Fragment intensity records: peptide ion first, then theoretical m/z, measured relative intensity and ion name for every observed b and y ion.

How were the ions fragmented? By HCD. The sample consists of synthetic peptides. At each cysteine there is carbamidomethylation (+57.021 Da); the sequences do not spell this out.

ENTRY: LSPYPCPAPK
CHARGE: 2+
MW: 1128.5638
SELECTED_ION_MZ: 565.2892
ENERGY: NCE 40
peak 147.113 I=26 "y1", peak 201.123 I=25 "b2", peak 244.166 I=42 "y2", peak 315.203 I=7 "y3", peak 335.173 I=21 "y6(2+)", peak 412.255 I=63 "y4",
peak 416.705 I=5 "y7(2+)", peak 572.286 I=14 "y5", peak 669.339 I=100 "y6", peak 832.402 I=15 "y7", peak 929.455 I=9 "y8"
END

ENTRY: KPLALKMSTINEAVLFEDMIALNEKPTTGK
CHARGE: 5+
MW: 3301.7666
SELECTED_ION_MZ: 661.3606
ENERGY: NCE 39
peak 147.113 I=10 "y1", peak 204.134 I=19 "y2", peak 226.155 I=16 "b2", peak 305.182 I=22 "y3", peak 339.239 I=14 "b3", peak 406.230 I=9 "y4",
peak 410.276 I=15 "b4", peak 435.267 I=1 "b8(2+)", peak 437.735 I=8 "y8(2+)", peak 442.920 I=1 "b12(3+)", peak 485.791 I=6 "b9(2+)", peak 494.277 I=9 "y9(2+)",
peak 503.282 I=100 "y5", peak 523.360 I=29 "b5", peak 529.796 I=20 "y10(2+)", peak 542.333 I=6 "b10(2+)", peak 586.338 I=10 "y11(2+)", peak 586.339 I=10 "b16(3+)",
peak 599.355 I=14 "b11(2+)", peak 631.377 I=20 "y6", peak 651.455 I=5 "b6", peak 651.858 I=5 "y12(2+)", peak 663.876 I=22 "b12(2+)", peak 699.395 I=29 "b13(2+)",
peak 709.371 I=7 "y13(2+)", peak 748.929 I=6 "b14(2+)", peak 760.420 I=9 "y7", peak 773.893 I=6 "y14(2+)", peak 782.496 I=4 "b7", peak 847.427 I=4 "y15(2+)",
peak 869.528 I=2 "b8", peak 874.463 I=24 "y8", peak 987.547 I=16 "y9", peak 1026.547 I=1 "y28(3+)", peak 1053.543 I=1 "y19(2+)", peak 1058.584 I=32 "y10",
peak 1083.659 I=6 "b10", peak 1171.668 I=7 "y11", peak 1197.702 I=2 "b11", peak 1302.709 I=1 "y12", peak 1397.782 I=1 "b13", peak 1417.736 I=2 "y13",
peak 1546.778 I=1 "y14"
END

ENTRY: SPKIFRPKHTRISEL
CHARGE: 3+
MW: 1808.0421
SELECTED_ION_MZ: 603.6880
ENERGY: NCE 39
peak 132.102 I=7 "y1", peak 157.097 I=37 "b3(2+)", peak 185.092 I=18 "b2", peak 313.187 I=7 "b3", peak 426.271 I=4 "b4", peak 618.862 I=5 "y10(2+)",
peak 692.396 I=65 "y11(2+)", peak 718.409 I=6 "y6", peak 748.938 I=100 "y12(2+)", peak 812.986 I=84 "y13(2+)", peak 855.468 I=10 "y7", peak 861.512 I=6 "y14(2+)",
peak 1080.616 I=25 "y9"
END